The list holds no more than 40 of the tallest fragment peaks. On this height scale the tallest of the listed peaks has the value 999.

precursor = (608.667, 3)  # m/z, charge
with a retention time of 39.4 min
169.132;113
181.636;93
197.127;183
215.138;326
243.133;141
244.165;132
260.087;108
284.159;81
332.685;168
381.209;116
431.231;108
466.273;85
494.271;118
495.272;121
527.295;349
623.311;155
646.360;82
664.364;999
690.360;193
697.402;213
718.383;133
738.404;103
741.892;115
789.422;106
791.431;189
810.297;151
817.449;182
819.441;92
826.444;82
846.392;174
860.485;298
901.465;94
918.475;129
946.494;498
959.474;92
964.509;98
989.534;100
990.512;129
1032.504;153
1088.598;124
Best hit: ELVGSHLVEPVPK[+58.0055]FSK [0.70]
Annotated peaks:
- 664.364: y5
- 946.494: b9-H2O
- 215.138: a2
- 860.485: y7
- 791.431: y14++
- 197.127: internal PV
- 817.449: b8-H2O
- 332.685: y5++
- 623.311: b6
- 243.133: b2
- 718.383: b7-H2O
- 1088.598: y9
- 495.272: y8++
- 381.209: y3
- 741.892: y13++
- 169.132: internal PV-CO
- 989.534: y8
- 964.509: b9
- 646.360: y5-H2O
- 284.159: y4++

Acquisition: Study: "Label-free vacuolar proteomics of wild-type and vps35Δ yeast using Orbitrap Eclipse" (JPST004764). Material from Saccharomyces cerevisiae was analysed. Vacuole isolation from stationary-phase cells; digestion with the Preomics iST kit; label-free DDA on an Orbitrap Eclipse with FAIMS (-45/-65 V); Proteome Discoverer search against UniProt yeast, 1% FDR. The sample: strain: BY4741; material: isolated vacuoles; genotype: vps35 deletion; time: stationary phase. The digestion used trypsin. Instrument = Orbitrap Eclipse; fragmentation = HCD.